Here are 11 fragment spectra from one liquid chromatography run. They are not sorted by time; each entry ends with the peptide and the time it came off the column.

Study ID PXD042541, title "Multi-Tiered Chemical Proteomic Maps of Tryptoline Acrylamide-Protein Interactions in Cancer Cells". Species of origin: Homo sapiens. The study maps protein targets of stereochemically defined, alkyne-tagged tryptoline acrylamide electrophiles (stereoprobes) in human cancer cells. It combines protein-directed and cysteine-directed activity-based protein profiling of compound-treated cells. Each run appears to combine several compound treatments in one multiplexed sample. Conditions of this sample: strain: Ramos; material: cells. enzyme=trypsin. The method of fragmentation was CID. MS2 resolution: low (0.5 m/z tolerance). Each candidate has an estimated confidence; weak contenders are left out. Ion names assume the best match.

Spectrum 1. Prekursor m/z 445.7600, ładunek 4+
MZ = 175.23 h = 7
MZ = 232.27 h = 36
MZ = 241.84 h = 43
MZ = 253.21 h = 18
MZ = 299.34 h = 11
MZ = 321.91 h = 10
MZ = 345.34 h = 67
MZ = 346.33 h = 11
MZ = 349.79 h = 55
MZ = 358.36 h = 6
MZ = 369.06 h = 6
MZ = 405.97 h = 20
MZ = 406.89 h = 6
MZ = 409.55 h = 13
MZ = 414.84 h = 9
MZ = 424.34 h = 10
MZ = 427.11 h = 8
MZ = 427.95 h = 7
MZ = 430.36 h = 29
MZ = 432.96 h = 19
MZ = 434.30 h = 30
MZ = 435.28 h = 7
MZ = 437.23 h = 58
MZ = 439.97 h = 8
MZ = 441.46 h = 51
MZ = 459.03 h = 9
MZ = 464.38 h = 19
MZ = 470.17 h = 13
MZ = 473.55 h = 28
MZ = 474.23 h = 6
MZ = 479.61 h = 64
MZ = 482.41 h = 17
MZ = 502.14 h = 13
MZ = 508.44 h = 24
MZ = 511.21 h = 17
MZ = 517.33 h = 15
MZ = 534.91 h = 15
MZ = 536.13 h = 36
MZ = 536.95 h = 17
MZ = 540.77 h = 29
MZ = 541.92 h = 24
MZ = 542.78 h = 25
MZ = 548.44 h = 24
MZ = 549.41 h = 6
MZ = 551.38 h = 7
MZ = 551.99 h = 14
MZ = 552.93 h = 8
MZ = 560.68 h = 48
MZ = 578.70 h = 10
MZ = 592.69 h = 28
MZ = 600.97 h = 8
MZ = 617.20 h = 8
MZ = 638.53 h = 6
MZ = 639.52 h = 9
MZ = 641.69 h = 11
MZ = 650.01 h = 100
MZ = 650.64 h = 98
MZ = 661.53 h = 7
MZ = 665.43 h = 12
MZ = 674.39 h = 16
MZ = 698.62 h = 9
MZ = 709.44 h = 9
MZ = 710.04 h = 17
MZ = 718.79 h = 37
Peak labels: [(175.23, "y1"), (232.27, "y2"), (241.84, "y4++"), (345.34, "y3"), (432.96, "y8++"), (434.30, "b1"), (435.28, "b1 M+1"), (441.46, "parent-H2O++++"), (459.03, "b5++"), (464.38, "y4-H2O"), (479.61, "b10+++"), (482.41, "y4"), (536.13, "b7++"), (548.44, "b2"), (549.41, "b2 M+1"), (551.38, "y10-H2O++"), (560.68, "y10++"), (592.69, "b8++"), (617.20, "y11++"), (650.01, "b9++"), (661.53, "b3"), (718.79, "b10++")]
Candidate: (tmtpro)-ENLVRPGIDHLGR
Match probability: 99%
Could also be: none in contention
Retention time: 24.0 min

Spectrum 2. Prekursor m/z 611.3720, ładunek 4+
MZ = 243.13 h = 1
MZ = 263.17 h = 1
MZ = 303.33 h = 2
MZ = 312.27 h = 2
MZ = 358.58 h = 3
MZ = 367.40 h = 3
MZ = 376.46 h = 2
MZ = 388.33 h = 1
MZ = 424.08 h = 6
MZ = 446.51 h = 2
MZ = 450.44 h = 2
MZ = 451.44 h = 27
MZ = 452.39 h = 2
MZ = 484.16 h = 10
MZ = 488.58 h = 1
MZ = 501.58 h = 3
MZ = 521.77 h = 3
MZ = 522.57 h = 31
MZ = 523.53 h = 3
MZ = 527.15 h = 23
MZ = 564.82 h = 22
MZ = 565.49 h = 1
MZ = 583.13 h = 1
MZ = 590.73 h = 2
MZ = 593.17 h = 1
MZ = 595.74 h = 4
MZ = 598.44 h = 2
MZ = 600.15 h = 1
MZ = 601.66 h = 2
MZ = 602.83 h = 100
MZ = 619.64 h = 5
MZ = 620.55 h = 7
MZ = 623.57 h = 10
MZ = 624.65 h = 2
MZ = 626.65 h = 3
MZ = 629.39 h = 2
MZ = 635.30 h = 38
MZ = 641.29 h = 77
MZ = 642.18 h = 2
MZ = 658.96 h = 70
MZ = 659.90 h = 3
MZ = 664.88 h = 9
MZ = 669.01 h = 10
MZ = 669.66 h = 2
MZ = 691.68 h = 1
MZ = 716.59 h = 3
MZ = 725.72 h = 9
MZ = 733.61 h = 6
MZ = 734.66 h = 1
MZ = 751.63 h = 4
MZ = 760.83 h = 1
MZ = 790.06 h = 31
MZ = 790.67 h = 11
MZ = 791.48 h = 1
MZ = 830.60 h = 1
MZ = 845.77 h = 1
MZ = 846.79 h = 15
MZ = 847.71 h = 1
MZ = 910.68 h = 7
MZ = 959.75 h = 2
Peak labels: [(451.44, "y1"), (452.39, "y1 M+1"), (522.57, "y2"), (523.53, "y2 M+1"), (619.64, "b5++"), (623.57, "y3"), (624.65, "y3 M+1"), (669.01, "b6++"), (725.72, "b7++"), (733.61, "y4-H2O"), (734.66, "y4-H2O M+1"), (751.63, "y4"), (790.06, "b8++"), (846.79, "b9++"), (910.68, "b10++")]
Candidate: (tmtpro)-EK(tmtpro)EELVLELQTAK(tmtpro)
Match probability: 99%
Could also be: none in contention
Retention time: 84.6 min

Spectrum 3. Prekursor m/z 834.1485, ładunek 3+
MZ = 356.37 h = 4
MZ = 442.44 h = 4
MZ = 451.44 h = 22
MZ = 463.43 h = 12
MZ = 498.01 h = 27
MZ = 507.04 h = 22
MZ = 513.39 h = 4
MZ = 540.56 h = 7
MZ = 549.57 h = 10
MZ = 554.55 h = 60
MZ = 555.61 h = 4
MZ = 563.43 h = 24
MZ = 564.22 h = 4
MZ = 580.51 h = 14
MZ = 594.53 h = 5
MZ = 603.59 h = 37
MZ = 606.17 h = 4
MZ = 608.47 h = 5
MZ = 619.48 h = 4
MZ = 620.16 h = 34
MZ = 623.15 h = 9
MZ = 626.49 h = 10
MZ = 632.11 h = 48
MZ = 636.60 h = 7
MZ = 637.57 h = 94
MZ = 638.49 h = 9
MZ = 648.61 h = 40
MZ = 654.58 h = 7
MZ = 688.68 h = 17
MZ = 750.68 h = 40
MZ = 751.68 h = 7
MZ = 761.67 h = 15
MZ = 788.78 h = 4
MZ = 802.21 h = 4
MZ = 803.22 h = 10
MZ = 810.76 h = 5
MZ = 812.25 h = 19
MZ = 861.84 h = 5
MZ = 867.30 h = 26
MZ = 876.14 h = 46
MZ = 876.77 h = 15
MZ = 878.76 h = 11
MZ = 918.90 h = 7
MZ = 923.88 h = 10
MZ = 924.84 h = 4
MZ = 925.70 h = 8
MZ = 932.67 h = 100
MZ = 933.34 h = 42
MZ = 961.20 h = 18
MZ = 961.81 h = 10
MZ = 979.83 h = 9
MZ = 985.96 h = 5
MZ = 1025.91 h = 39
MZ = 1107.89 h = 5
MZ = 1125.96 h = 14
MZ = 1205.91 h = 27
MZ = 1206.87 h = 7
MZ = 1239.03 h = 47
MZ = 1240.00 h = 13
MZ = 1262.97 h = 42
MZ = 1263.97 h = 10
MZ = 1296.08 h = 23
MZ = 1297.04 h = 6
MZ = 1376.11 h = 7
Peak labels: [(356.37, "b4++"), (442.44, "b1"), (451.44, "y1"), (463.43, "b6++"), (507.04, "b7++"), (563.43, "b8++ or y2-NH3"), (580.51, "y2"), (603.59, "y8++"), (620.16, "b9++"), (623.15, "y9-H2O++"), (632.11, "y9++"), (636.60, "b3-H2O"), (637.57, "y3"), (638.49, "y3 M+1"), (648.61, "b10++"), (654.58, "b3"), (688.68, "y10++"), (750.68, "y4"), (751.68, "y4 M+1"), (761.67, "b12++"), (788.78, "y12++"), (803.22, "b13-H2O++"), (810.76, "b5"), (812.25, "b13++"), (861.84, "y5-NH3"), (867.30, "b14-H2O++"), (876.14, "b14++"), (878.76, "y5"), (925.70, "b6"), (932.67, "b15++"), (961.20, "b16++"), (979.83, "y6"), (1025.91, "b17++"), (1107.89, "b8-H2O"), (1125.96, "b8"), (1205.91, "y8"), (1206.87, "y8 M+1"), (1239.03, "b9"), (1240.00, "b9 M+1"), (1262.97, "y9"), (1263.97, "y9 M+1"), (1296.08, "b10"), (1297.04, "b10 M+1"), (1376.11, "y10")]
Candidate: (tmtpro)-HLVGVDSLIGPETQIGEK(tmtpro)
Match probability: 99%
Could also be: none in contention
Retention time: 86.2 min

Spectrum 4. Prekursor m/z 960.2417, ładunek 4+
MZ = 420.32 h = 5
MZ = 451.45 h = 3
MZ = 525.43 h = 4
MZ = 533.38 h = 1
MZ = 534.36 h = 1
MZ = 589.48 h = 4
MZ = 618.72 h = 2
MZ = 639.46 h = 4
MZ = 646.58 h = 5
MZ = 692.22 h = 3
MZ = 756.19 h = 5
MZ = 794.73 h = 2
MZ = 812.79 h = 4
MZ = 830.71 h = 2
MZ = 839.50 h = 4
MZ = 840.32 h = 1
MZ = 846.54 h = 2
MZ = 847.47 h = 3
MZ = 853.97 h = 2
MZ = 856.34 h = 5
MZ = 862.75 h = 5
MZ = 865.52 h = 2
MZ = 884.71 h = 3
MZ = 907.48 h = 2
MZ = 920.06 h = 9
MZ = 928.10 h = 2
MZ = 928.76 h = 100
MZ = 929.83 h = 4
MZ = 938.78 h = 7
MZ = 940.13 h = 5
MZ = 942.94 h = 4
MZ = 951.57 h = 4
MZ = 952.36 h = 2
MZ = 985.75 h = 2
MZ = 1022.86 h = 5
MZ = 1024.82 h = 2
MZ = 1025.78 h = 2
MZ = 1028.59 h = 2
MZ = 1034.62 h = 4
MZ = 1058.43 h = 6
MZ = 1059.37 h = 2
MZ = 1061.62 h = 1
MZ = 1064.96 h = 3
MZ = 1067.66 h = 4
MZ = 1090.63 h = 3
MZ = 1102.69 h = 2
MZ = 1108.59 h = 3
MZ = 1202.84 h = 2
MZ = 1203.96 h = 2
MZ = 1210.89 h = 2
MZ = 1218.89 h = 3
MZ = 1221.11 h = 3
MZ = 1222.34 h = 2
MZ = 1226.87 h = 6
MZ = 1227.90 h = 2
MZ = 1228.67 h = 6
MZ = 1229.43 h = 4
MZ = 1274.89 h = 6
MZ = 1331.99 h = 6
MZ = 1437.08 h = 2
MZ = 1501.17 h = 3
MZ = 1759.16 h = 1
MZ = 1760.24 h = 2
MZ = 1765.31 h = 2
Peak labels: [(451.45, "y1"), (639.46, "y3"), (862.75, "y13++"), (1025.78, "y7")]
Candidate: (tmtpro)-NDK(tmtpro)ESEAQISWFAPEDHGYGTEVSTK(tmtpro)
Match probability: 98%
Could also be: none in contention
Retention time: 73.4 min

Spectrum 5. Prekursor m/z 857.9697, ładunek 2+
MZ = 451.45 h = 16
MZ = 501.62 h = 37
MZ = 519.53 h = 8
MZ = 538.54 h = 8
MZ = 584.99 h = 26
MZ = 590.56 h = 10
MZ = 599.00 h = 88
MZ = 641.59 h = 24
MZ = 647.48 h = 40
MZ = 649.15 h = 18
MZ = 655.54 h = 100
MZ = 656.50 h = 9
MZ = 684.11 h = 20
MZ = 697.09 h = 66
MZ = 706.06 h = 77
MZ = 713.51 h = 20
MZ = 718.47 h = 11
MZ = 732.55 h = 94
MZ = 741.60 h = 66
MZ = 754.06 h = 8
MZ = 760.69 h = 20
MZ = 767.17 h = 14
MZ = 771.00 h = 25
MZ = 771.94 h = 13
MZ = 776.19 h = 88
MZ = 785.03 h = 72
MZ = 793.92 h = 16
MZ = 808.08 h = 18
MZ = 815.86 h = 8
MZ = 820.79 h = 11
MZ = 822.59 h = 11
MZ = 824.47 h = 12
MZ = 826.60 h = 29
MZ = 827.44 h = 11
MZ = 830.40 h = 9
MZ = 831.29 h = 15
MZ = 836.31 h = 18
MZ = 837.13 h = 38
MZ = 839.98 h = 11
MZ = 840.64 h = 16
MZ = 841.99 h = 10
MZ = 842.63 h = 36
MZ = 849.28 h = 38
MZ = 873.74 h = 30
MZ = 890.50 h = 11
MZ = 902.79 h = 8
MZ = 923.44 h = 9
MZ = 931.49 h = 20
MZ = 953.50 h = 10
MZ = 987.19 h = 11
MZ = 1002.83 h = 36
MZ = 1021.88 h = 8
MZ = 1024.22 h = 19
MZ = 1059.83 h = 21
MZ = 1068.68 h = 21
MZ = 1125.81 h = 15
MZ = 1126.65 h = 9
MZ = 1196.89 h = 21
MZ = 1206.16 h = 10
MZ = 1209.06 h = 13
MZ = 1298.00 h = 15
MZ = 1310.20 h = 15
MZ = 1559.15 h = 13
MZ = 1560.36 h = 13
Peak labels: [(519.53, "y5"), (599.00, "b8++"), (647.48, "b3"), (655.54, "b9++"), (706.06, "b10++"), (713.51, "y7"), (741.60, "b11++"), (760.69, "b4"), (785.03, "b12++"), (842.63, "y8"), (849.28, "parent-H2O++"), (873.74, "b5"), (1002.83, "b6"), (1059.83, "b7"), (1068.68, "y10"), (1196.89, "b8")]
Candidate: (tmtpro)-VQDLIEGHLTASQ
Match probability: 99%
Could also be: none in contention
Retention time: 82.2 min

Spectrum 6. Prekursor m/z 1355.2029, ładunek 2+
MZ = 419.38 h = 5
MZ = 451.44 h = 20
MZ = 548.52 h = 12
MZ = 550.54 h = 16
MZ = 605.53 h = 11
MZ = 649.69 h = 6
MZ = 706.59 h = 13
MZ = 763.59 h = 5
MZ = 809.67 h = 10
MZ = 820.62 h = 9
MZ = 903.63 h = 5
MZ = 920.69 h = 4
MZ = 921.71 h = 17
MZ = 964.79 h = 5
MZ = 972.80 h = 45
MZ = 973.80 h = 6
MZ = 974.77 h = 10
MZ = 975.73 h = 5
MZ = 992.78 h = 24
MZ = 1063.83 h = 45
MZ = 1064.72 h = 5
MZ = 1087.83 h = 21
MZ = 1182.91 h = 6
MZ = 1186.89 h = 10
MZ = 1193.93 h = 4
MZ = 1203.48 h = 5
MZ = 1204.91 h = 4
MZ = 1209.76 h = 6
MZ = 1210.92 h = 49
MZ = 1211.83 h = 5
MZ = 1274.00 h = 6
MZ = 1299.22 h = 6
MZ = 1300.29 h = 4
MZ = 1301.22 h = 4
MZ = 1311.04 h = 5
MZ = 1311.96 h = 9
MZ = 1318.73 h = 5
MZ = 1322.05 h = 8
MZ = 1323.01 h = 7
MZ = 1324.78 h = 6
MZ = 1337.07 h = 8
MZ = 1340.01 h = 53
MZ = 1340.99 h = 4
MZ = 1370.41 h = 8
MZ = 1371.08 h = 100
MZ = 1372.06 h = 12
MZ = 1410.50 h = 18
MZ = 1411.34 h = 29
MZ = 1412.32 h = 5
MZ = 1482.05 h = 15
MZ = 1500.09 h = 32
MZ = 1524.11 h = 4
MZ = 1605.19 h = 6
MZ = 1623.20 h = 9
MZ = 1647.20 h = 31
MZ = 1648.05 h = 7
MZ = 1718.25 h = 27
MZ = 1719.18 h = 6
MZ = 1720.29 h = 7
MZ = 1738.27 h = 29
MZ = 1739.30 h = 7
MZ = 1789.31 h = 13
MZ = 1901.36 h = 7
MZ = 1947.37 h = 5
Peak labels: [(419.38, "b1"), (451.44, "y1"), (550.54, "y2"), (605.53, "b3"), (649.69, "y3"), (706.59, "b4"), (763.59, "b5"), (809.67, "y4"), (820.62, "b6"), (903.63, "b7-H2O"), (921.71, "b7"), (964.79, "a8"), (972.80, "y5"), (973.80, "y5 M+1"), (974.77, "b8-H2O"), (992.78, "b8"), (1063.83, "b9"), (1064.72, "b9 M+1"), (1087.83, "y6"), (1182.91, "a10"), (1186.89, "y7"), (1193.93, "b10-NH3"), (1210.92, "b10"), (1211.83, "b10 M+1"), (1274.00, "y8"), (1311.96, "a11"), (1322.05, "b11-H2O"), (1340.01, "b11"), (1340.99, "b11 M+1"), (1371.08, "y9"), (1372.06, "y9 M+1"), (1482.05, "y10-H2O"), (1500.09, "y10"), (1524.11, "b13"), (1605.19, "b14-H2O"), (1623.20, "b14"), (1647.20, "y11"), (1648.05, "y11 M+1"), (1718.25, "y12"), (1719.18, "y12 M+1"), (1720.29, "b15-H2O"), (1738.27, "b15"), (1739.30, "b15 M+1"), (1789.31, "y13"), (1901.36, "b16"), (1947.37, "y15")]
Candidate: (tmtpro)-NSVTGGTAAFEPSVDYC(cam)VVK(tmtpro)
Match probability: 99%
Could also be: none in contention
Retention time: 88.4 min

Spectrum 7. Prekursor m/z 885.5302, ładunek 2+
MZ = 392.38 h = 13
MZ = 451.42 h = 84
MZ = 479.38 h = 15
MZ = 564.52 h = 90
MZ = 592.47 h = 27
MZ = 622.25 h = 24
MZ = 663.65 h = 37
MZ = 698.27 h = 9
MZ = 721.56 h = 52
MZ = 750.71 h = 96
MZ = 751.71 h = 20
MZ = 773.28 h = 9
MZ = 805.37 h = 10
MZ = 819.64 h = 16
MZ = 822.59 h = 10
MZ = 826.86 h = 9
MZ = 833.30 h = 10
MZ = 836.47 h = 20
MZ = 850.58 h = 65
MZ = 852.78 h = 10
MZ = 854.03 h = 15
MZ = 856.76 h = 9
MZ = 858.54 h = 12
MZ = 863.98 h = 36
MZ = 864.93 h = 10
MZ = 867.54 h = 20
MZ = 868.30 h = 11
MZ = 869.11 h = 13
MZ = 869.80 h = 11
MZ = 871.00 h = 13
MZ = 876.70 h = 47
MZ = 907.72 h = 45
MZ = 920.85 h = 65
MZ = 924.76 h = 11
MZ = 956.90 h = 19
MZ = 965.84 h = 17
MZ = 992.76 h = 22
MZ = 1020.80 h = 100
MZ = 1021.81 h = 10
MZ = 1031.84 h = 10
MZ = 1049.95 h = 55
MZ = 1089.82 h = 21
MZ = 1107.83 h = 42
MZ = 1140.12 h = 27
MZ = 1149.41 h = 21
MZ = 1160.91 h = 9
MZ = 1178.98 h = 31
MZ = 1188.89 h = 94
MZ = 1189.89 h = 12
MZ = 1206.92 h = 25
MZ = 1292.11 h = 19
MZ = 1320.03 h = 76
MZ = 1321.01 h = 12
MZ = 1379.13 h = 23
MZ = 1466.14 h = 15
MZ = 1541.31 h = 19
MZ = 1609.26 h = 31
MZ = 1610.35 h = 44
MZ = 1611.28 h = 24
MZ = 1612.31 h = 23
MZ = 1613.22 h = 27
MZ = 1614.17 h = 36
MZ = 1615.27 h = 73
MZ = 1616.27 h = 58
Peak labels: [(392.38, "b1"), (451.42, "y1 or a2"), (479.38, "b2"), (564.52, "y2 or a3"), (592.47, "b3"), (663.65, "y3"), (721.56, "b4"), (750.71, "y4"), (751.71, "y4 M+1"), (850.58, "b5"), (863.98, "y5"), (864.93, "y5 M+1"), (876.70, "parent-H2O++"), (907.72, "b6"), (920.85, "y6"), (992.76, "a7"), (1020.80, "b7"), (1021.81, "b7 M+1"), (1031.84, "y7-H2O"), (1049.95, "y7"), (1089.82, "b8-H2O"), (1107.83, "b8"), (1160.91, "y8-H2O"), (1178.98, "y8"), (1188.89, "b9-H2O"), (1189.89, "b9-H2O M+1"), (1206.92, "b9"), (1292.11, "y9"), (1320.03, "b10"), (1321.01, "b10 M+1"), (1379.13, "y10")]
Candidate: (tmtpro)-SSLEEGISVLK(tmtpro)
Match probability: 99%
Could also be: none in contention
Retention time: 82.1 min

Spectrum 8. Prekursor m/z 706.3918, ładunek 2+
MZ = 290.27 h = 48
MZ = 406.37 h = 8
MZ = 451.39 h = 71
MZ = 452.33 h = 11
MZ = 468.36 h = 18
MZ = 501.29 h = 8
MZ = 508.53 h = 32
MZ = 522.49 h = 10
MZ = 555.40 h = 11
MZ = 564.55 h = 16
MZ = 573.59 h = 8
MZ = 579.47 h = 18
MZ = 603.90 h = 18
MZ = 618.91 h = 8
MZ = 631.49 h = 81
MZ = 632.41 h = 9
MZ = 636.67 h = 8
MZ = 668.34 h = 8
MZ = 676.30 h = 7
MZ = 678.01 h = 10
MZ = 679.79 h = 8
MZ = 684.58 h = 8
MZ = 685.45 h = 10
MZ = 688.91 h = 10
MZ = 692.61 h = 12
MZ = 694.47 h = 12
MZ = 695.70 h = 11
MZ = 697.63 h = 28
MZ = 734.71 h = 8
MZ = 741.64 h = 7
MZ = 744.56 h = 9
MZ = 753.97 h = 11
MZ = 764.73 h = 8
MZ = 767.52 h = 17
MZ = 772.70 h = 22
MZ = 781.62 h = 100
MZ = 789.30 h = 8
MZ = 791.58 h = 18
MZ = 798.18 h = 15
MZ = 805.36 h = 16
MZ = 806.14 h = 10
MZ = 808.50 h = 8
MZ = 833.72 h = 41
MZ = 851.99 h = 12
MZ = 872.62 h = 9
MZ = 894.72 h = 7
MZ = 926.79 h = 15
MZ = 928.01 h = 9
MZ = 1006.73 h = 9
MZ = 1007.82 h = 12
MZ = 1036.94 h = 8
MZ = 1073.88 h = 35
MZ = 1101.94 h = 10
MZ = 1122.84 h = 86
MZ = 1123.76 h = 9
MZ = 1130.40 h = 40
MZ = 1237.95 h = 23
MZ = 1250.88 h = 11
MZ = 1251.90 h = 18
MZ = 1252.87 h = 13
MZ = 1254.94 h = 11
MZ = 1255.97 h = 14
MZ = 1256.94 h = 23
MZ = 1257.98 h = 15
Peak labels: [(290.27, "y2"), (406.37, "b1"), (501.29, "y4-NH3"), (631.49, "y5"), (632.41, "y5 M+1"), (697.63, "parent-H2O++"), (781.62, "b4"), (894.72, "b5"), (1006.73, "y8"), (1007.82, "b6"), (1122.84, "b7"), (1123.76, "b7 M+1"), (1237.95, "b8")]
Candidate: (tmtpro)-TLFDILDDR
Match probability: 98%
Could also be: none in contention
Retention time: 118.4 min

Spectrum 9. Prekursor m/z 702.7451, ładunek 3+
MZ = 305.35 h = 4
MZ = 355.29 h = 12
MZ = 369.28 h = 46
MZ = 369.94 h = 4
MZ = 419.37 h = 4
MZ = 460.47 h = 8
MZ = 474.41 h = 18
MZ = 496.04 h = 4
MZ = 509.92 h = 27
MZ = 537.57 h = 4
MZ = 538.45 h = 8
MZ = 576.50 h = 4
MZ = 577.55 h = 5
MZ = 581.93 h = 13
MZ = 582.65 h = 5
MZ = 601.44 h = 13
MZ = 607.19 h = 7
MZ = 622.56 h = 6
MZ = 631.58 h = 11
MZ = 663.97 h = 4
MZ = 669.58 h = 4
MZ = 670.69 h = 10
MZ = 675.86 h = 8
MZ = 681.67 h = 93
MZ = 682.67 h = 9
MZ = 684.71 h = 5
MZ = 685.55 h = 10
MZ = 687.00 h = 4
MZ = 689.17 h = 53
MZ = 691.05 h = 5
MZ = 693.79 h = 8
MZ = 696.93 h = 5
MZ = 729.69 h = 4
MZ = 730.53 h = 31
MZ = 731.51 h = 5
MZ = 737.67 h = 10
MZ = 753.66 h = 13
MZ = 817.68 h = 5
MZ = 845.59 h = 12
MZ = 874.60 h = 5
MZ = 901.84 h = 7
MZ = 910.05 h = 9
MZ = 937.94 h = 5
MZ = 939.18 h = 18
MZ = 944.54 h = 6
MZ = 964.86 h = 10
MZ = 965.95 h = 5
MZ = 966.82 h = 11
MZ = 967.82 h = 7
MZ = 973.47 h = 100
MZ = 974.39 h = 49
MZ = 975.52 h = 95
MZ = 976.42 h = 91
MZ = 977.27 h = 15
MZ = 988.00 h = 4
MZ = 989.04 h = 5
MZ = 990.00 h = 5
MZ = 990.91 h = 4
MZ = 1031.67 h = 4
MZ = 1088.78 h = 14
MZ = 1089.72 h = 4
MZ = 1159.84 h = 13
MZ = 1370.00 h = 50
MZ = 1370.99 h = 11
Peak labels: [(369.28, "b1++"), (474.41, "b3++"), (509.92, "b4++"), (581.93, "b6++"), (601.44, "y5"), (631.58, "b7++"), (685.55, "y13++"), (689.17, "b8++"), (730.53, "y6"), (731.51, "y6 M+1"), (737.67, "b1"), (753.66, "b9++"), (845.59, "y7"), (874.60, "b11++"), (910.05, "b12++"), (944.54, "y8"), (966.82, "b13++"), (1031.67, "y9"), (1088.78, "y10"), (1089.72, "y10 M+1"), (1159.84, "y11"), (1370.00, "y13"), (1370.99, "y13 M+1")]
Candidate: (tmtpro)-K(tmtpro)PLAGSVDEQNALR
Match probability: 99%
Could also be: none in contention
Retention time: 31.7 min

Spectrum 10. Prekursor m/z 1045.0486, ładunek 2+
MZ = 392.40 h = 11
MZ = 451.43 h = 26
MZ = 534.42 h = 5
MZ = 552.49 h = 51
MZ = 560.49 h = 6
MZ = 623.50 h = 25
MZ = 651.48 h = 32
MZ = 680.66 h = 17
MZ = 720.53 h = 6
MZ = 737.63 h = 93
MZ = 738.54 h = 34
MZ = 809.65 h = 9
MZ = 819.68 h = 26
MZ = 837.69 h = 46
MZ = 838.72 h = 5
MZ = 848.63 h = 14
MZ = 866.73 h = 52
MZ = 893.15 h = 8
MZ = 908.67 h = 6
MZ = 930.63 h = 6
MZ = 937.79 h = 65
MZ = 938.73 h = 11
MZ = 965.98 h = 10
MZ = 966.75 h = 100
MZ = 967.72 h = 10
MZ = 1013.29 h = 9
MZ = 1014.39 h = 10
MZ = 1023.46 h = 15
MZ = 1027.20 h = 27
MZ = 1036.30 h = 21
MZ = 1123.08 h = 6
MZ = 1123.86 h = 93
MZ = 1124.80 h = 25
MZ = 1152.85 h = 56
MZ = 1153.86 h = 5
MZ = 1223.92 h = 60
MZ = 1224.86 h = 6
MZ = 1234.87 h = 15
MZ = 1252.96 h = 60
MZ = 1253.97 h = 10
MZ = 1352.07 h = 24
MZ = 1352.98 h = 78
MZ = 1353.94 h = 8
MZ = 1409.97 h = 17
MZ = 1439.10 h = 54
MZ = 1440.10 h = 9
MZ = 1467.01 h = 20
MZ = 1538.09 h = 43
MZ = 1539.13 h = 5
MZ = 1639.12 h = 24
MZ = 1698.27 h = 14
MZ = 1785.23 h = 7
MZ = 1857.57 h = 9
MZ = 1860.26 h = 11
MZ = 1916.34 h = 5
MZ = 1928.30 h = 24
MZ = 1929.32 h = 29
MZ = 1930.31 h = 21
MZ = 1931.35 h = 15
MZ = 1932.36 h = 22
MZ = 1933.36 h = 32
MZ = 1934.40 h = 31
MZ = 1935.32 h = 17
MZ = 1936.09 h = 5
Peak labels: [(392.40, "b1"), (451.43, "y1"), (534.42, "b2-H2O"), (552.49, "b2 or y2"), (623.50, "y3 or a3"), (651.48, "b3"), (680.66, "y4"), (737.63, "y5"), (809.65, "a5"), (819.68, "b5-H2O"), (837.69, "b5"), (838.72, "b5 M+1"), (848.63, "y6-H2O"), (866.73, "y6"), (937.79, "y7"), (966.75, "b6"), (967.72, "b6 M+1"), (1036.30, "parent-H2O++"), (1123.86, "y8"), (1124.80, "y8 M+1"), (1152.85, "b7"), (1153.86, "b7 M+1"), (1223.92, "b8"), (1224.86, "b8 M+1"), (1234.87, "y9-H2O"), (1252.96, "y9"), (1253.97, "y9 M+1"), (1352.07, "y10"), (1352.98, "b9"), (1353.94, "b9 M+1"), (1409.97, "b10"), (1439.10, "y11"), (1440.10, "y11 M+1"), (1467.01, "b11"), (1538.09, "y12"), (1539.13, "y12 M+1"), (1639.12, "b13"), (1698.27, "y13")]
Candidate: (tmtpro)-SC(cam)VSVEWAEGGATK(tmtpro)
Match probability: 99%
Could also be: none in contention
Retention time: 59.3 min

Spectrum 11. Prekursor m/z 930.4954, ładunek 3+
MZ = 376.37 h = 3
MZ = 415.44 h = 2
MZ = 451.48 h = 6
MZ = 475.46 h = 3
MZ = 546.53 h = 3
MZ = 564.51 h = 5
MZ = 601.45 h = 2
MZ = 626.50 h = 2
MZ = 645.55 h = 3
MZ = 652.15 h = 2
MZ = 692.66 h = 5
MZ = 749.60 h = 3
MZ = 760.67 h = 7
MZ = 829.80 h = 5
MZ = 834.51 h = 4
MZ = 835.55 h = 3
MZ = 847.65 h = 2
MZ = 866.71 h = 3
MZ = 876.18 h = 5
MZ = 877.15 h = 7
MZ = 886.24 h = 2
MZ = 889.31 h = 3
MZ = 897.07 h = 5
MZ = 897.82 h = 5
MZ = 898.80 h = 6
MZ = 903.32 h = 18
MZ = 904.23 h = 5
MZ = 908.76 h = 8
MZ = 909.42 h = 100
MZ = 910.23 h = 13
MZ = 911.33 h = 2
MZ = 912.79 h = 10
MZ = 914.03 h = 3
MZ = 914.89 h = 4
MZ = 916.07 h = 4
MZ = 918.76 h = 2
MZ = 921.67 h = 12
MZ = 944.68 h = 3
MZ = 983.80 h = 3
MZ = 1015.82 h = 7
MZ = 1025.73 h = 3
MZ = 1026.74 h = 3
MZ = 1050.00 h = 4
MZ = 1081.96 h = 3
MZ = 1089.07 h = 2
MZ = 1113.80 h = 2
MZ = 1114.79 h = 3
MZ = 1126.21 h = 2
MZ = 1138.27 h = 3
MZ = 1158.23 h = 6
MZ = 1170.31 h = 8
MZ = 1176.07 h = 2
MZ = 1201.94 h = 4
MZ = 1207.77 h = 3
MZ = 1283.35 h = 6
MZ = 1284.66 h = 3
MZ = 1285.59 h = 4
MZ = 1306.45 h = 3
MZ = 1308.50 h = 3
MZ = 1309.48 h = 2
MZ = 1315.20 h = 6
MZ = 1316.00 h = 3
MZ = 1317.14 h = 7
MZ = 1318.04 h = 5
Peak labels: [(376.37, "b1"), (451.48, "y1"), (475.46, "b2"), (564.51, "y2"), (645.55, "b4"), (692.66, "y3"), (760.67, "b5"), (847.65, "b6"), (912.79, "y14-H2O++"), (921.67, "y14++"), (944.68, "y5"), (1015.82, "y16++"), (1114.79, "y7"), (1158.23, "y19++"), (1170.31, "b20++"), (1201.94, "y8"), (1207.77, "y20++")]
Candidate: (tmtpro)-AVAVDSTGTYM(ox)ATSGLDHQLK(tmtpro)
Match probability: 99%
Could also be: none in contention
Retention time: 55.3 min